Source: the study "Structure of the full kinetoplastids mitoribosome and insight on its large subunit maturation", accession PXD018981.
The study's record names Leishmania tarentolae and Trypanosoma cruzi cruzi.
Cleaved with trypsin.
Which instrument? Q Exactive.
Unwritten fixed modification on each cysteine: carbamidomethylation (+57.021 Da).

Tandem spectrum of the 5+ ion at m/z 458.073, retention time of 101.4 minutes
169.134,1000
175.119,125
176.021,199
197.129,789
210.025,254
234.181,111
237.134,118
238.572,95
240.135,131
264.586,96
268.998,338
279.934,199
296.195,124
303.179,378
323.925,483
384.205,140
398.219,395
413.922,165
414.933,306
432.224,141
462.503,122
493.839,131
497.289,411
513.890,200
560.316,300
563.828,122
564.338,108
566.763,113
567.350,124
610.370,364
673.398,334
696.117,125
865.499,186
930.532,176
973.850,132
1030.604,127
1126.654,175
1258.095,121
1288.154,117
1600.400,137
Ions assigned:
  175.12 y1 +R
  303.18 y2 +Q
  432.22 y3 +E
  560.32 y4 +K
  673.40 y5 +L
  930.53 y7 +EK
  1126.65 y9 +PV
  563.83 y9 2+
  398.22 b3 +LFH
  497.29 b4 +V
  610.37 b5 +I
  865.50 b8 +PGT
  296.20 int. PVV
  384.21 int. FHV
  567.35 int. PVEKL
Top candidate: LFHVIPGTPVVPVEKLKEQR
Confidence in the match: 0.99
Chemical formula: C107H176N28O27; Cleavages seen: 11 of 19; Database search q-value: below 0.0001; Protein's organism: Leishmania tarentolae